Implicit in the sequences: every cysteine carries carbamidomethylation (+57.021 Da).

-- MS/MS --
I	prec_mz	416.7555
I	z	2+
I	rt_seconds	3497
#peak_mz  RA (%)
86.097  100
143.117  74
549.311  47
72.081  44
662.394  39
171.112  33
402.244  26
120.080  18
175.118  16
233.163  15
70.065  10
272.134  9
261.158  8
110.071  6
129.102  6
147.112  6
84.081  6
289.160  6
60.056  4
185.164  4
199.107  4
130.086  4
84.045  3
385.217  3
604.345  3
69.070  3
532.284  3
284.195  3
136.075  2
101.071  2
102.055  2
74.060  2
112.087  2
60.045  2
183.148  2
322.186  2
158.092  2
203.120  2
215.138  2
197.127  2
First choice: AVLFNLR
Chance of being right: 0.70
Competing matches: GIFLLNR 0.20; something else 0.10
Different peptides fit this precursor.
Measured neutral mass: 831.496 Da
Peak assignments, taking the likeliest candidate:
86.097,imm. L/I
143.117,a(2)
549.311,y(4)
72.081,imm. V
662.394,y(5)
171.112,b(2)
402.244,y(3)
120.080,imm. F
175.118,y(1)
233.163,internal-LF-CO
261.158,internal-LF
385.217,y(3)-NH3
532.284,y(4)-NH3
284.195,b(3)
112.087,imm. R-NH3
158.092,y(1)-NH3

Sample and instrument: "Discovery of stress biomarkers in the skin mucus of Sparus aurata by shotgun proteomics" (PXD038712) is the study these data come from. The sample is from Sparus aurata. Recorded for this sample: material: skin mucus; treatment: hypoxia. Proteolysis was carried out with trypsin. Instrument used: Q Exactive.